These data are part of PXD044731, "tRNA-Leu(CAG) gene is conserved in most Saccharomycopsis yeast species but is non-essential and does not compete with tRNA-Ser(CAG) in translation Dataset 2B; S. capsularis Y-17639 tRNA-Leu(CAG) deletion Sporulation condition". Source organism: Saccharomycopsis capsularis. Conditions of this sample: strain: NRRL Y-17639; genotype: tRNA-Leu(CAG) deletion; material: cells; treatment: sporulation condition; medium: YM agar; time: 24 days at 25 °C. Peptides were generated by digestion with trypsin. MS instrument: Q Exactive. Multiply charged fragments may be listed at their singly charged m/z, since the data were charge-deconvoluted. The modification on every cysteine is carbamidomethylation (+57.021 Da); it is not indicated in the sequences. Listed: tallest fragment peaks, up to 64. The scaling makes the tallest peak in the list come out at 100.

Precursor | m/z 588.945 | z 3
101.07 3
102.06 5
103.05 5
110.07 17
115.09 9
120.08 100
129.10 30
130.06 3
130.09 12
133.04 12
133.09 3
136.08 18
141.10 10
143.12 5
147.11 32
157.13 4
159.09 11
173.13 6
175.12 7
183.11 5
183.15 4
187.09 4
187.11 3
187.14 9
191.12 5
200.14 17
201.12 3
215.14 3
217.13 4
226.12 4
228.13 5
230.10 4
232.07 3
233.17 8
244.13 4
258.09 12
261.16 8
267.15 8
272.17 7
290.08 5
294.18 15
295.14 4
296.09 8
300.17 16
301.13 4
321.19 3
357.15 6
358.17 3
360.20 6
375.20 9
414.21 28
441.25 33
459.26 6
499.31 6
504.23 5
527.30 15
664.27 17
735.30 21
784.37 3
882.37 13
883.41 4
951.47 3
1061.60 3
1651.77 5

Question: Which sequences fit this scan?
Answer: LWNLPAVFCCENNK
Confidence in the match: 0.99

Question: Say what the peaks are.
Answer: 120.08 [Imm-F] | 147.11 [y1] | 129.10 [y1-H2O] | 414.21 [b3] | 200.14 [internal-NL-CO] | 664.27 [y5] | 300.17 [b2] | 527.30 [b4] | 130.09 [y1-NH3] | 133.04 [Imm-C(cam)] | 159.09 [Imm-W] | 375.20 [y3] | 261.16 [y2] | 272.17 [a2] | 228.13 [internal-NL] | 504.23 [y4] | 102.06 [Imm-E] | 290.08 [internal-CE] | 301.13 [internal-WN] | 244.13 [y2-NH3] | 358.17 [y3-NH3]

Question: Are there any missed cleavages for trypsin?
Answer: No missed sites.

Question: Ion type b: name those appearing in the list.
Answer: b2, b3 and b4.